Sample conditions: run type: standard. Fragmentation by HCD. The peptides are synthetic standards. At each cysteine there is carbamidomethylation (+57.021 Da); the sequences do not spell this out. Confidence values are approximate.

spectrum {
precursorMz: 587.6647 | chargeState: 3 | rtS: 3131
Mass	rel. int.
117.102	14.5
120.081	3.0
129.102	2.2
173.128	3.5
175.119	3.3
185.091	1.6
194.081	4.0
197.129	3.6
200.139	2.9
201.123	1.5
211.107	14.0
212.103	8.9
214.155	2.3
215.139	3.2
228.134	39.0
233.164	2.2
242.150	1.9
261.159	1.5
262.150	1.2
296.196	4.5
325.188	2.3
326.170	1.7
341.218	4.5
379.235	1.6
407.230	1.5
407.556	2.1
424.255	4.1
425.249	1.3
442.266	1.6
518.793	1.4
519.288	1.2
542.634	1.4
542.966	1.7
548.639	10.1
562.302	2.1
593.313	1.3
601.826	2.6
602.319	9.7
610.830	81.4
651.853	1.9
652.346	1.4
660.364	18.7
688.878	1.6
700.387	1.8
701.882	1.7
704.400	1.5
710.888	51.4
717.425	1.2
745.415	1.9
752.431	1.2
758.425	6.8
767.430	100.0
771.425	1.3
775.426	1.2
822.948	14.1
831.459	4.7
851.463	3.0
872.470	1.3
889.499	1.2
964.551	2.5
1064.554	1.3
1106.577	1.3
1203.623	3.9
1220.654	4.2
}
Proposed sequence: VQLTVPSFTAWLRSR
P(correct): 99%
Mods: none
Error: -0.6 ppm
Cleavages seen: 10 of 14
Observed mass: 1759.972 Da
Annotated peaks:
y1 175.119
y2 262.150
y7 889.499
y8^2 518.793
y9^2 562.302
y10 1220.654
y10^2 610.830
y11^2 660.364
y12^2 710.888
y13^2 767.430
y14^2 831.459
b2 228.134
b3 341.218
b4 442.266
y5-17 700.387
y6-17 771.425
y7-17 872.470
y9-17 1106.577
y10-17 1203.623
y10-18^2 601.826
y10-17^2 602.319
y11-17^2 651.853
y12-18^2 701.882
y13-18^2 758.425
y14-17^2 822.948
b2-17 211.107
b4-18 424.255
a2 200.139
internal-TV-28 173.128
internal-PS 185.091
internal-VP 197.129
internal-TV 201.123
internal-QL-28 214.155
internal-LT 215.139
internal-QL 242.150
imm F 120.081